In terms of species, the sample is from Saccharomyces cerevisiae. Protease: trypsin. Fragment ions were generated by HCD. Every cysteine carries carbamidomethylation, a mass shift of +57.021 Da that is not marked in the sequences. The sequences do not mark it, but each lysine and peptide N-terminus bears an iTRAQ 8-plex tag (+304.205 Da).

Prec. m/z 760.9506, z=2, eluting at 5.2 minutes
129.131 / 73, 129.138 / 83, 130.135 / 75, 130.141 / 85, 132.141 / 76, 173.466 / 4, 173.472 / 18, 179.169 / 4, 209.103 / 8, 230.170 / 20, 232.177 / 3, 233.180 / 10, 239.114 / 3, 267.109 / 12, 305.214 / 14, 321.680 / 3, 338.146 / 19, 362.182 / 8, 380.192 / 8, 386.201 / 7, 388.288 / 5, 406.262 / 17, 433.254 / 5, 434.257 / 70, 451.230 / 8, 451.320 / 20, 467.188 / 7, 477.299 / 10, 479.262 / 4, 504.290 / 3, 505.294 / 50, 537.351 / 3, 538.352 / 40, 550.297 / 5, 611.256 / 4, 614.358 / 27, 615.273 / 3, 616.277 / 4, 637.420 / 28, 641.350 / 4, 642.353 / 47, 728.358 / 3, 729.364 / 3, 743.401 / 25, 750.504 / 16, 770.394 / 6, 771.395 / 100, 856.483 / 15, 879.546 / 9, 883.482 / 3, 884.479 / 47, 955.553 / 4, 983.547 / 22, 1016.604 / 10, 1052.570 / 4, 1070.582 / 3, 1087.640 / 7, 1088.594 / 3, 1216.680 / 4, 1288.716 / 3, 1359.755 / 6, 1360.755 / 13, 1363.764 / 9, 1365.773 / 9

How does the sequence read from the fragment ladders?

Precursor m/z 760.9506 at 2+ works out to 1519.887 Da neutral mass.

We read the y series from the C-terminus, starting from water plus a proton (19.018):
y1 451.320: +432.302 = K(+304.21)
y2 538.352: +87.032 = S
y3 637.420: +99.068 = V
y4 750.504: +113.084 = L/I
y5 879.546: +129.042 = E
y6 1016.604: +137.058 = H
y7 1087.640: +71.036 = A
From the last y ion to the whole peptide (MH+): 433.25 = E with the terminal +304.21

The b ladder begins at 1.007 (a proton) and is read from the N-terminus:
b1 434.257: +433.250 = E with the terminal +304.21
b2 505.294: +71.037 = A
b3 642.353: +137.059 = H
b4 771.395: +129.042 = E
b5 884.479: +113.084 = L/I
b6 983.547: +99.068 = V
b7 1070.582: +87.035 = S
Final b -> MH+ less water: 432.30 = K(+304.21)

Peptide: EAHEIVSK | calculated mass: 1519.882 Da. The mass differences alone cannot distinguish L from I.

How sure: secure, 99%
Annotated peaks: {"b4": 771.395, "b1": 434.257, "b2": 505.294, "b3": 642.353, "b5": 884.479, "y2": 538.352, "y3": 637.420, "a3": 614.358, "a4": 743.401, "b6": 983.547, "y1": 451.320, "AHE internal": 338.146, "a1": 406.262, "y4": 750.504, "a5": 856.483, "intact tag": 305.214, "HE internal": 267.109, "y6": 1016.604, "a2": 477.299, "y5": 879.546, "AH internal": 209.103, "HEI-H2O internal": 362.182, "AHEI internal": 451.230, "HEI internal": 380.192, "y7": 1087.640, "b4^2": 386.201, "a6": 955.553, "HEIV internal": 479.262, "b7-H2O": 1052.570, "b7": 1070.582, "HE-CO internal": 239.114}